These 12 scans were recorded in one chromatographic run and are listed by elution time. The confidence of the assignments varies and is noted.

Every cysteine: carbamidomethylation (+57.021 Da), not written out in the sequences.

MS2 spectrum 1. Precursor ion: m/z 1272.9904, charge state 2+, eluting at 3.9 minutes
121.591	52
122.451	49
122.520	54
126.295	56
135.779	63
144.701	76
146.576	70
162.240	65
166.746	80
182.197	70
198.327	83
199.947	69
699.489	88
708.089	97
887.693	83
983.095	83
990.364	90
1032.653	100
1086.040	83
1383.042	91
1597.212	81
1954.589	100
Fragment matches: -
Hits: unknown

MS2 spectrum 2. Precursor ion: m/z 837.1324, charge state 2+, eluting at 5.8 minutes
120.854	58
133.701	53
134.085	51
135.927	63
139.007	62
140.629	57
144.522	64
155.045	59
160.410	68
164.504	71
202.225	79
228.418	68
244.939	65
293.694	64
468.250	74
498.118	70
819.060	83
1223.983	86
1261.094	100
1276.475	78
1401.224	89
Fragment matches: -
Hits: unknown

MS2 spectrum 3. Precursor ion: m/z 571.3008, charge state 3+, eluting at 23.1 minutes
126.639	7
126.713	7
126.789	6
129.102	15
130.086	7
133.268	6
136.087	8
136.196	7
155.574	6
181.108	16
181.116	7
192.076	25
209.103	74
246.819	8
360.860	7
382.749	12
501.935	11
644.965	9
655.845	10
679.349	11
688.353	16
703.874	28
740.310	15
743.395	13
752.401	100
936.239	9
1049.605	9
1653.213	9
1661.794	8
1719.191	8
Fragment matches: y6(2+) = 382.75, y12(2+) = 703.87, y13(2+) = 752.40, y13(3+) = 501.94, b2 = 209.10, y1-H2O = 129.10, y1-NH3 = 130.09, y13-H2O(2+) = 743.40, a2 = 181.11
Hits:
* AHPPTVDDDVKRPHK: 60%

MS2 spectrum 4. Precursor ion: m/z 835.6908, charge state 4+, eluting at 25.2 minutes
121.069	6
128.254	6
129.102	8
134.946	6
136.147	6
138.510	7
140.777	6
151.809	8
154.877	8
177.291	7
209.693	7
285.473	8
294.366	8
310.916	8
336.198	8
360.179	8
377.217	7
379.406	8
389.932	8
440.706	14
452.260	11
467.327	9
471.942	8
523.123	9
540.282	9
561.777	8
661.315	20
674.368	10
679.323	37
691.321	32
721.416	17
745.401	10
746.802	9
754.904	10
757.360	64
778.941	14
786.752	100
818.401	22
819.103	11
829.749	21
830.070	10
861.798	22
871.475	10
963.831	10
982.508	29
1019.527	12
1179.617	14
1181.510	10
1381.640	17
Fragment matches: y4 = 452.26, y8 = 871.48, y15(2+) = 754.90, y26(2+) = 1179.62, y26(3+) = 786.75, y28(3+) = 861.80, b7 = 757.36, b8(3+) = 285.47, b9 = 982.51, b10(2+) = 540.28, b33(3+) = 1019.53, y1-H2O = 129.10
Hits:
* RKEGGNDPKPPGLAAGASGAPAAQGGRPPPQPAHK: 60%

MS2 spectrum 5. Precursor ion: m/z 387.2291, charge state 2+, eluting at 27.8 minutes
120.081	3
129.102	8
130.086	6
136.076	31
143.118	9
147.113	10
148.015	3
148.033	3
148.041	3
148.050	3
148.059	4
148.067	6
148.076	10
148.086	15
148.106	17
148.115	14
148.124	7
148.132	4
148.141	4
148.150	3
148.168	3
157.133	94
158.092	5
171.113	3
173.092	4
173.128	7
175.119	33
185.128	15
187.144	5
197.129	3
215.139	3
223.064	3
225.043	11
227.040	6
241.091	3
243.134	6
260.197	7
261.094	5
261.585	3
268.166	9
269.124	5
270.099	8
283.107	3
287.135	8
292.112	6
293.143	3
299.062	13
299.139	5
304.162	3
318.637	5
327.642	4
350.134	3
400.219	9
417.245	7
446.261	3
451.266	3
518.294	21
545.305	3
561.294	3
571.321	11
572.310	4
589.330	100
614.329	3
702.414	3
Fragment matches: y1 = 175.12, y2 = 304.16, y3 = 417.25, y4 = 518.29, y5 = 589.33, y6 = 702.41, b2 = 185.13, y1-NH3 = 158.09, y2-NH3 = 287.14, y3-NH3 = 400.22, y5-H2O = 571.32, y5-NH3 = 572.31, a2 = 157.13, internal AT = 173.09, internal TL-CO = 187.14, internal TL-H2O = 197.13, internal TL = 215.14, internal LE = 243.13
Hits:
* AIATLER: 95%
Monoisotopic mass: 772.4443 Da | Precursor error: -0.8 ppm | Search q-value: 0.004

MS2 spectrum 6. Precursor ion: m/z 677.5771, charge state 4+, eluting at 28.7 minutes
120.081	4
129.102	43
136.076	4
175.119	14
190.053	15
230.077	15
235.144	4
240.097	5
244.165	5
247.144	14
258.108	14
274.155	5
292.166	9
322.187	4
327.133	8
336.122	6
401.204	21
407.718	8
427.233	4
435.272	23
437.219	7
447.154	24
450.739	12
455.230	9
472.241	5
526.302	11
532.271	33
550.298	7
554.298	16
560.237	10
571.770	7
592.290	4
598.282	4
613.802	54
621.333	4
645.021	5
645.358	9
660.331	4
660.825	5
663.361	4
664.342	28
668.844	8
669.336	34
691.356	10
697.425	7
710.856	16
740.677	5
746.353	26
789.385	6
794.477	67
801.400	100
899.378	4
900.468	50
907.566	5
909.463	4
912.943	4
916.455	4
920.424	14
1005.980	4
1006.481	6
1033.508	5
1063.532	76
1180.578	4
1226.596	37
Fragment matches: y1 = 175.12, y6(2+) = 407.72, y7(2+) = 472.24, y9(2+) = 598.28, y11(2+) = 710.86, y14(2+) = 912.94, y16(2+) = 1005.98, y18(3+) = 746.35, b2 = 230.08, y4-NH3 = 455.23, b5-H2O = 550.30, F immonium = 120.08, y16(2+) 13C = 1006.48
Hits:
* DNLKPEGEFEQPKHDEWRPAER: 90%
Monoisotopic mass: 2706.2786 Da | Precursor error: +0.2 ppm | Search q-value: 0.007
Probably co-isolated: KYYVHNDIFR [z=2] - b2 = 292.17, y2 = 322.19, y3 = 435.27, b4 = 554.30, y5 = 664.34, b5 = 691.36, y6 = 801.40, y7 = 900.47, b7 = 920.42, b8 = 1033.51, y8 = 1063.53, b9 = 1180.58, y9 = 1226.60

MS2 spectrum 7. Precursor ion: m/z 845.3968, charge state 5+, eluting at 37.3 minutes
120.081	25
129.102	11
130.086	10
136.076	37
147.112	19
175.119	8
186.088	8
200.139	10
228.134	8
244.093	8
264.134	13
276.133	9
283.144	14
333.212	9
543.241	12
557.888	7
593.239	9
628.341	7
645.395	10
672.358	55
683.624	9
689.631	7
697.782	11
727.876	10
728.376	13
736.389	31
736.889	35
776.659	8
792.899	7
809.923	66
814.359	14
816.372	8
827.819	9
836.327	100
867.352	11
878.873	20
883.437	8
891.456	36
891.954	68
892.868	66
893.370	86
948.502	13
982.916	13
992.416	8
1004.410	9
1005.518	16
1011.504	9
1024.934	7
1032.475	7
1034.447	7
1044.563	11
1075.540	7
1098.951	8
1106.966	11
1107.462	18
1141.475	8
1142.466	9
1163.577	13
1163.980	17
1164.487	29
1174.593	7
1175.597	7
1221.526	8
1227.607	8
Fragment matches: -
Hits: unidentified

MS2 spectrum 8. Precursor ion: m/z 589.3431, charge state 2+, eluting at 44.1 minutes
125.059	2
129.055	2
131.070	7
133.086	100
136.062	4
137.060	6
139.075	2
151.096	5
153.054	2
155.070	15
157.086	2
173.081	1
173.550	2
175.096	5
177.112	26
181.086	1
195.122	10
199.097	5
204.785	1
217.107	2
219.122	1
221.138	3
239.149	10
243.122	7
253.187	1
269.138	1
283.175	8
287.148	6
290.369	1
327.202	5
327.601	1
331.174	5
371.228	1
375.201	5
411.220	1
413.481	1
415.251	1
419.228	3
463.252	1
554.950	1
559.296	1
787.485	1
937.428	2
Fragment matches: -
Hits: unassigned

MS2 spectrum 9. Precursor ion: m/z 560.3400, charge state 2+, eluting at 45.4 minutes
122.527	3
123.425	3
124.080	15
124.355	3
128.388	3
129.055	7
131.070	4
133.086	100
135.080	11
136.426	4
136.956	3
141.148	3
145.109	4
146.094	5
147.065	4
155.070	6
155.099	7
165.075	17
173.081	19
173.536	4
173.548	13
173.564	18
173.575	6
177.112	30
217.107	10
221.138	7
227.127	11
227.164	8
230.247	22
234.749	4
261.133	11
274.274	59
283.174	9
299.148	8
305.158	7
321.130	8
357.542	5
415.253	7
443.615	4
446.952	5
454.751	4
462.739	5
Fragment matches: b4 = 415.25
Hits:
* LTSIKSTTLR: 25%

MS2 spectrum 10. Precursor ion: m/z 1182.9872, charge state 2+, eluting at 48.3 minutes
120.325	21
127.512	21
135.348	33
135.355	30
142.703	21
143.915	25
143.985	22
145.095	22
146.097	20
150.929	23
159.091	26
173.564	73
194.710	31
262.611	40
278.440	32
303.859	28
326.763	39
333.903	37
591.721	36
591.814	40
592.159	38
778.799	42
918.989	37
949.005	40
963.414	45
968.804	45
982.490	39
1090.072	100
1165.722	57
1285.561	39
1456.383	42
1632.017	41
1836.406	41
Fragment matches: -
Hits: unassigned

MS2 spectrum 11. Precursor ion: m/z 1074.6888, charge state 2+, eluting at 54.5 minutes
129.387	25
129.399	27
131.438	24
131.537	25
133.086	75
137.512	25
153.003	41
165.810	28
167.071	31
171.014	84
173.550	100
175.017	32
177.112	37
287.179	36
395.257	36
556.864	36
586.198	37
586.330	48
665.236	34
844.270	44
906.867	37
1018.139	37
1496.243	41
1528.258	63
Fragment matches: -
Hits: no reliable match

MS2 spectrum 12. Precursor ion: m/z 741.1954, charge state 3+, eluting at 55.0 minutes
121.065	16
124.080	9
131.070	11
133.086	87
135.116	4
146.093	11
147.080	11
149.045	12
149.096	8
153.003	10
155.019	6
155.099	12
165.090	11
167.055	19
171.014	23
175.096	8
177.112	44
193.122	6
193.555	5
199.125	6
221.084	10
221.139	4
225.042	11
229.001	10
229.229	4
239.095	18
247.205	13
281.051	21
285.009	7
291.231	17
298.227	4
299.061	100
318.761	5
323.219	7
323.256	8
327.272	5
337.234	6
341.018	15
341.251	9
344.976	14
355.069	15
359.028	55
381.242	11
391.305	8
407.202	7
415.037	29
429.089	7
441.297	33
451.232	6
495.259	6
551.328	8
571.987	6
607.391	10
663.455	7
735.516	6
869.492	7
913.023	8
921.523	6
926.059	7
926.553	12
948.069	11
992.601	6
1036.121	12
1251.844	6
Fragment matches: -
Hits: no peptide assigned

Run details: Enzyme used for proteolysis: trypsin. Measurements were performed with Orbitrap Fusion as the instrument.